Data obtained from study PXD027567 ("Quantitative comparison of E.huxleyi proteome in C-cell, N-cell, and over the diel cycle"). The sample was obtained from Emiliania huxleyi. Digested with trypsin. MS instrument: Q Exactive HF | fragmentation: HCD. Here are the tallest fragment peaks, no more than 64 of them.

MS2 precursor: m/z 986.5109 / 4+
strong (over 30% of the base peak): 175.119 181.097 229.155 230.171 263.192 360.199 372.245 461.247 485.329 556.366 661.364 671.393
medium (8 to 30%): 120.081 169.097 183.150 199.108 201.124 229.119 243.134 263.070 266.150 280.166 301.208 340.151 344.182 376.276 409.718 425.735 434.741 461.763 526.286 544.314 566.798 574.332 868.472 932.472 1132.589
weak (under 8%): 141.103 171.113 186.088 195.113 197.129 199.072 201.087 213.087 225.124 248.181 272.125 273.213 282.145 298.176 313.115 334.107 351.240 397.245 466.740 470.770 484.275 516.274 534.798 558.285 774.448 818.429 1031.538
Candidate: (tmt)-AALADM(ox)NVTPTVVELDELDDGAEIQAELLSLTGQR - probable
Calculated mass: 3941.9982 Da; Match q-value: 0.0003; From protein: Glutaredoxin domain-containing protein (EMIHUDRAFT_60433, R1F3Q3); Observed mass: 3942.014 Da; Residues whose order the peaks leave open: P10-Q25, A26-L28, G33-Q34
Explained peaks: 175.119 [y1], 230.171 [tag ion], 273.213 [a1], 280.166 [int(VTP-H2O)], 298.176 [int(VTP)], 301.208 [b1], 334.107 [int(ADM(ox))], 360.199 [y3], 372.245 [b2], 397.245 [int(PTVV)], 461.247 [y4], 485.329 [b3], 526.286 [int(PTVVE)], 544.314 [y10 2+], 556.366 [b4], 574.332 [y5], 661.364 [y6], 671.393 [b5], 774.448 [y7], 818.429 [b6], 868.472 [b7-CH4SO], 932.472 [b7], 1031.538 [b8], 1132.589 [b9]